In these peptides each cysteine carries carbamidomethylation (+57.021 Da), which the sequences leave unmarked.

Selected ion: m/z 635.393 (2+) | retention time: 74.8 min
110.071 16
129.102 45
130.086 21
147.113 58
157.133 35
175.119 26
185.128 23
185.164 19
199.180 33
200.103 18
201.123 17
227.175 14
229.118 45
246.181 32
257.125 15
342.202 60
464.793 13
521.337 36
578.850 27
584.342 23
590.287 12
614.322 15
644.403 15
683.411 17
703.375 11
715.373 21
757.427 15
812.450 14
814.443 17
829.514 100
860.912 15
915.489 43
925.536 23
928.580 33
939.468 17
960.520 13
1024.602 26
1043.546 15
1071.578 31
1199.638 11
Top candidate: IDLVGKDAIVVK (secure, 99%)
Modifications: none
Calculated mass: 1268.7704 Da
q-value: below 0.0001
Neutral mass: 1268.771 Da
Order taken from the database: G5-K6, D7-A8
Peak annotations:
  129.102 y1-H2O
  130.086 y1-NH3
  147.113 y1
  157.133 internal-AI-CO
  185.128 internal-AI
  201.123 a2
  229.118 b2
  246.181 y2
  342.202 b3
  464.793 y9 2+
  521.337 y10 2+
  578.850 y11 2+
  644.403 y6
  812.450 b8
  829.514 y8
  925.536 b9
  928.580 y9
  1024.602 b10

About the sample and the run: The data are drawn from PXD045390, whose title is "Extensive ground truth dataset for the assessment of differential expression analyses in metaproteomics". Digestion protease: trypsin. Instrument and fragmentation method: Orbitrap Exploris 480, HCD.